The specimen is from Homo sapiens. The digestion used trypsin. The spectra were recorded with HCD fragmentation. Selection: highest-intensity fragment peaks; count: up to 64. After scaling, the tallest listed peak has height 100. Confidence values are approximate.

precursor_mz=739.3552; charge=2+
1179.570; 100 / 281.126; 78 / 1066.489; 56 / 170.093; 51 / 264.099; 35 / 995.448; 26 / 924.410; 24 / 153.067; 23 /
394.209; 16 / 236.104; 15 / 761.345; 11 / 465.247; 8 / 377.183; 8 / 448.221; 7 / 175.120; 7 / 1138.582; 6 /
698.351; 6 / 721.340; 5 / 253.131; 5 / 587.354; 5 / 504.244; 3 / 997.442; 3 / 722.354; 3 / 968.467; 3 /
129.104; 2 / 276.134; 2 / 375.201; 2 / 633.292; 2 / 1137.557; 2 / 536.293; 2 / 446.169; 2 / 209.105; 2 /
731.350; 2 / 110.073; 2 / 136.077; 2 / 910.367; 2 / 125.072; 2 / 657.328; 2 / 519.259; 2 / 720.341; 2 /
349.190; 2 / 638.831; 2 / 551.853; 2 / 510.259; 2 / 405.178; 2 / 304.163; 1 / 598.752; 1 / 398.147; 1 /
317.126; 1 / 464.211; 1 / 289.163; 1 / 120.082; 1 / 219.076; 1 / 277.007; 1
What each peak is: y1 +R (175.12) | y2 +E (304.16) | y3 +A (375.20) | y4 +E (504.24) | y5 +E (633.29) | y6 +Q (761.35) | y7 +Y (924.41) | y8 +A (995.45) | y9 +A (1066.49) | y10 +L (1179.57) | b2-H2O (281.13) | b3-H2O (394.21) | b4-H2O (465.25) | imm Y (136.08)
What it could be:
1) (+42.01)-QQLAAYQEEAER [0.99]
Elemental formula: C62H96N18O24 | Mass error: +7.7 ppm | Bonds covered: 10 of 11 | Source protein: Homer protein homolog 1 (HOMER1, Q86YM7) | Observed mass: 1476.696 Da | Stretches of unproven order: Q1-Q2